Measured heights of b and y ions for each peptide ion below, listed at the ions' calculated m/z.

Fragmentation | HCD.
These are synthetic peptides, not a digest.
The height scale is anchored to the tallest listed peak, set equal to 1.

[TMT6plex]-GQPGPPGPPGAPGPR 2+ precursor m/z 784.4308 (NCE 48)
MZ=175.119|INT=0.120 "y1"
MZ=272.172|INT=0.080 "y2"
MZ=287.192|INT=1.000 "b1"
MZ=326.182|INT=0.070 "y7²⁺"
MZ=329.193|INT=0.030 "y3"
MZ=374.709|INT=0.080 "y8²⁺"
MZ=415.250|INT=0.830 "b2"
MZ=426.246|INT=0.360 "y4"
MZ=497.283|INT=0.070 "y5"
MZ=500.272|INT=0.020 "y11²⁺"
MZ=512.303|INT=0.070 "b3"
MZ=554.305|INT=0.050 "y6"
MZ=569.324|INT=0.340 "b4"
MZ=651.357|INT=0.110 "y7"
MZ=666.377|INT=0.040 "b5"
MZ=748.410|INT=0.100 "y8"
MZ=763.430|INT=0.020 "b6"
MZ=805.432|INT=0.100 "y9"
MZ=820.451|INT=0.070 "b7"
MZ=902.484|INT=0.140 "y10"
MZ=999.537|INT=0.040 "y11"
MZ=1056.558|INT=0.030 "y12"
MZ=1153.611|INT=0.070 "y13"

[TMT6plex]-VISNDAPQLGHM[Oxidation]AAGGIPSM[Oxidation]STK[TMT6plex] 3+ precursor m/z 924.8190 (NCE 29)
MZ=329.239|INT=0.318 "b1"
MZ=376.276|INT=0.432 "y1"
MZ=442.323|INT=0.205 "b2"
MZ=448.241|INT=0.068 "y6²⁺"
MZ=477.323|INT=0.136 "y2"
MZ=529.355|INT=0.091 "b3"
MZ=533.294|INT=0.045 "y8²⁺"
MZ=564.355|INT=0.182 "y3"
MZ=643.398|INT=0.045 "b4"
MZ=681.372|INT=0.523 "b11²⁺"
MZ=711.391|INT=0.068 "y4"
MZ=754.890|INT=0.205 "b12²⁺"
MZ=758.425|INT=1.000 "b5"
MZ=774.889|INT=0.045 "y13²⁺"
MZ=790.409|INT=0.182 "b13²⁺"
MZ=825.927|INT=0.182 "b14²⁺"
MZ=829.462|INT=0.977 "b6"
MZ=854.438|INT=0.091 "b15²⁺"
MZ=882.949|INT=0.205 "b16²⁺"
MZ=895.476|INT=0.886 "y6"
MZ=926.514|INT=0.136 "b7"
MZ=939.491|INT=0.159 "b17²⁺"
MZ=1008.560|INT=0.114 "y7"
MZ=1054.573|INT=0.364 "b8"
MZ=1065.581|INT=0.091 "y8"
MZ=1122.603|INT=0.205 "y9"
MZ=1167.657|INT=0.250 "b9"
MZ=1193.640|INT=0.136 "y10"
MZ=1224.679|INT=0.432 "b10"
MZ=1264.677|INT=0.159 "y11"
MZ=1361.737|INT=0.045 "b11"
MZ=1411.712|INT=0.068 "y12"

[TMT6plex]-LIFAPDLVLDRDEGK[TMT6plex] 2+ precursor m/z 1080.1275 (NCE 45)
MZ=343.254|INT=1.000 "b1"
MZ=376.276|INT=0.070 "y1"
MZ=433.297|INT=0.120 "y2"
MZ=456.338|INT=0.520 "b2"
MZ=562.340|INT=0.130 "y3"
MZ=603.407|INT=0.280 "b3"
MZ=674.444|INT=0.100 "b4"
MZ=677.367|INT=0.080 "y4"
MZ=833.468|INT=0.160 "y5"
MZ=886.524|INT=0.070 "b6"
MZ=948.495|INT=0.020 "y6"
MZ=999.608|INT=0.020 "b7"
MZ=1061.579|INT=0.010 "y7"
MZ=1160.647|INT=0.010 "y8"
MZ=1273.731|INT=0.100 "y9"
MZ=1485.811|INT=0.030 "y11"
MZ=1556.848|INT=0.010 "y12"

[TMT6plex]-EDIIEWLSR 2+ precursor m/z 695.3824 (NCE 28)
MZ=175.119|INT=0.400 "y1"
MZ=262.151|INT=0.100 "y2"
MZ=359.213|INT=0.320 "b1"
MZ=375.235|INT=0.060 "y3"
MZ=474.240|INT=1.000 "b2"
MZ=561.314|INT=0.930 "y4"
MZ=587.324|INT=0.200 "b3"
MZ=700.408|INT=0.180 "b4"
MZ=803.441|INT=0.080 "y6"
MZ=829.450|INT=0.660 "b5"
MZ=916.525|INT=0.410 "y7"
MZ=1015.530|INT=0.150 "b6"
MZ=1031.552|INT=0.120 "y8"
MZ=1215.646|INT=0.080 "b8"

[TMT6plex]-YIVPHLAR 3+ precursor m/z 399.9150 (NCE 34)
MZ=175.119|INT=0.250 "y1"
MZ=246.156|INT=0.130 "y2"
MZ=248.653|INT=0.260 "y4²⁺"
MZ=297.180|INT=0.190 "y5²⁺"
MZ=359.240|INT=0.450 "y3"
MZ=393.234|INT=0.720 "b1"
MZ=420.252|INT=0.020 "b5²⁺"
MZ=496.299|INT=0.410 "y4"
MZ=506.318|INT=1.000 "b2"
MZ=593.352|INT=0.600 "y5"
MZ=605.386|INT=0.500 "b3"
MZ=692.420|INT=0.030 "y6"
MZ=702.439|INT=0.010 "b4"
MZ=805.504|INT=0.010 "y7"

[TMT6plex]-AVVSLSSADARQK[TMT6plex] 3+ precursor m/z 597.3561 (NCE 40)
MZ=301.207|INT=0.280 "b1"
MZ=330.721|INT=0.010 "y3²⁺"
MZ=366.240|INT=1.000 "y4²⁺"
MZ=376.276|INT=0.180 "y1"
MZ=400.276|INT=0.290 "b2"
MZ=423.753|INT=0.020 "y5²⁺"
MZ=499.344|INT=0.210 "b3"
MZ=504.334|INT=0.200 "y2"
MZ=546.304|INT=0.020 "y8²⁺"
MZ=586.376|INT=0.280 "b4"
MZ=602.846|INT=0.020 "y9²⁺"
MZ=643.867|INT=0.020 "b11²⁺"
MZ=646.362|INT=0.070 "y10²⁺"
MZ=695.896|INT=0.090 "y11²⁺"
MZ=699.460|INT=0.100 "b5"
MZ=731.473|INT=0.120 "y4"
MZ=745.430|INT=0.060 "y12²⁺"
MZ=786.492|INT=0.070 "b6"
MZ=846.500|INT=0.010 "y5"
MZ=873.524|INT=0.020 "b7"
MZ=917.537|INT=0.010 "y6"
MZ=944.561|INT=0.020 "b8"
MZ=1004.569|INT=0.040 "y7"
MZ=1059.588|INT=0.150 "b9"
MZ=1091.601|INT=0.070 "y8"
MZ=1130.625|INT=0.010 "b10"
MZ=1204.685|INT=0.040 "y9"
MZ=1291.717|INT=0.090 "y10"
MZ=1390.785|INT=0.030 "y11"

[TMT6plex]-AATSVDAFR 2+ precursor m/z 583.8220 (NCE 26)
MZ=175.119|INT=0.250 "y1"
MZ=301.207|INT=0.120 "b1"
MZ=322.187|INT=0.020 "y2"
MZ=372.244|INT=0.080 "b2"
MZ=393.224|INT=1.000 "y3"
MZ=473.292|INT=0.040 "b3"
MZ=508.251|INT=0.020 "y4"
MZ=560.324|INT=0.060 "b4"
MZ=607.320|INT=0.020 "y5"
MZ=659.393|INT=0.080 "b5"
MZ=694.352|INT=0.020 "y6"
MZ=774.419|INT=1.000 "b6"
MZ=795.400|INT=0.060 "y7"
MZ=845.457|INT=0.260 "b7"
MZ=866.437|INT=0.140 "y8"
MZ=992.525|INT=0.160 "b8"

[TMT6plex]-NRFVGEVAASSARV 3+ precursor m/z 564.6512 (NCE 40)
MZ=118.086|INT=0.050 "y1"
MZ=250.661|INT=0.320 "b2²⁺"
MZ=274.187|INT=0.030 "y2"
MZ=324.195|INT=0.090 "b3²⁺"
MZ=344.213|INT=0.050 "b1"
MZ=345.224|INT=0.050 "y3"
MZ=373.729|INT=0.070 "b4²⁺"
MZ=402.240|INT=0.080 "b5²⁺"
MZ=432.257|INT=0.110 "y4"
MZ=466.761|INT=1.000 "b6²⁺"
MZ=500.314|INT=0.030 "b2"
MZ=516.295|INT=0.510 "b7²⁺"
MZ=519.289|INT=0.340 "y5"
MZ=551.814|INT=0.710 "b8²⁺"
MZ=587.333|INT=0.530 "b9²⁺"
MZ=590.326|INT=0.520 "y6"
MZ=630.849|INT=0.320 "b10²⁺"
MZ=661.363|INT=0.820 "y7"
MZ=674.365|INT=0.220 "b11²⁺"
MZ=674.870|INT=0.150 "y13²⁺"
MZ=709.883|INT=0.120 "b12²⁺"
MZ=760.431|INT=0.260 "y8"
MZ=803.473|INT=0.030 "b5"
MZ=889.474|INT=0.060 "y9"
MZ=932.515|INT=0.160 "b6"
MZ=946.495|INT=0.260 "y10"
MZ=1031.583|INT=0.040 "b7"
MZ=1045.564|INT=0.040 "y11"
MZ=1102.621|INT=0.030 "b8"
MZ=1192.632|INT=0.040 "y12"

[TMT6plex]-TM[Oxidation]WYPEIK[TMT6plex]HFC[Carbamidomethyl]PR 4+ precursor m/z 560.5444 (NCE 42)
MZ=175.119|INT=0.130 "y1"
MZ=272.172|INT=0.130 "y2"
MZ=331.218|INT=0.340 "b1"
MZ=358.668|INT=0.060 "y5²⁺"
MZ=432.202|INT=0.100 "y3"
MZ=471.594|INT=0.060 "y9³⁺"
MZ=478.253|INT=1.000 "b2"
MZ=537.297|INT=0.150 "y6²⁺"
MZ=579.271|INT=0.190 "y4"
MZ=593.839|INT=0.230 "y7²⁺"
MZ=658.361|INT=0.180 "y8²⁺"
MZ=664.333|INT=0.370 "b3"
MZ=706.887|INT=0.840 "y9²⁺"
MZ=716.330|INT=0.160 "y5"
MZ=788.419|INT=0.030 "y10²⁺"
MZ=827.396|INT=0.030 "b4"
MZ=1073.588|INT=0.020 "y6"

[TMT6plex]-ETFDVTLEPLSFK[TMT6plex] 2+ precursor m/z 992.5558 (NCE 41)
MZ=359.213|INT=0.330 "b1"
MZ=376.276|INT=0.270 "y1"
MZ=460.260|INT=0.210 "b2"
MZ=523.344|INT=0.170 "y2"
MZ=607.329|INT=0.100 "b3"
MZ=610.376|INT=0.250 "y3"
MZ=722.356|INT=1.000 "b4"
MZ=723.460|INT=0.030 "y4"
MZ=820.513|INT=0.360 "y5"
MZ=922.472|INT=0.240 "b6"
MZ=949.556|INT=0.050 "y6"
MZ=1035.556|INT=0.070 "b7"
MZ=1062.640|INT=0.020 "y7"
MZ=1163.687|INT=0.020 "y8"
MZ=1164.599|INT=0.090 "b8"
MZ=1262.756|INT=0.010 "y9"

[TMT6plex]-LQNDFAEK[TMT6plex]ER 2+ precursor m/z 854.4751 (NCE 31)
MZ=175.119|INT=0.350 "y1"
MZ=343.254|INT=0.360 "b1"
MZ=471.313|INT=0.180 "b2"
MZ=504.787|INT=0.190 "y6²⁺"
MZ=585.356|INT=0.090 "b3"
MZ=661.419|INT=0.320 "y3"
MZ=700.383|INT=0.980 "b4"
MZ=702.898|INT=0.050 "b8²⁺"
MZ=767.419|INT=0.190 "b9²⁺"
MZ=1008.568|INT=1.000 "y6"
MZ=1047.531|INT=0.240 "b7"
MZ=1123.594|INT=0.060 "y7"
MZ=1237.637|INT=0.150 "y8"
MZ=1365.696|INT=0.240 "y9"
MZ=1533.831|INT=0.340 "b9"

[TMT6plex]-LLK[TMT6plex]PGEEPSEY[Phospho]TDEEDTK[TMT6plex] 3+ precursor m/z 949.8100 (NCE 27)
MZ=343.254|INT=0.090 "b1"
MZ=376.276|INT=0.160 "y1"
MZ=407.302|INT=0.530 "b3²⁺"
MZ=477.323|INT=0.360 "y2"
MZ=548.860|INT=0.230 "b6²⁺"
MZ=613.381|INT=1.000 "b7²⁺"
MZ=705.424|INT=0.100 "b9²⁺"
MZ=769.945|INT=0.140 "b10²⁺"
MZ=811.837|INT=0.190 "y11²⁺"
MZ=813.596|INT=0.190 "b3"
MZ=850.436|INT=0.170 "y5"
MZ=941.984|INT=0.110 "b12²⁺"
MZ=999.497|INT=0.250 "b13²⁺"
MZ=1017.917|INT=0.120 "y15²⁺"
MZ=1064.019|INT=0.200 "b14²⁺"
MZ=1128.540|INT=0.130 "b15²⁺"
MZ=1186.053|INT=0.350 "b16²⁺"
MZ=1196.546|INT=0.170 "y16²⁺"
MZ=1225.756|INT=0.110 "b7"
MZ=1253.088|INT=0.120 "y17²⁺"
MZ=1622.667|INT=0.230 "y11"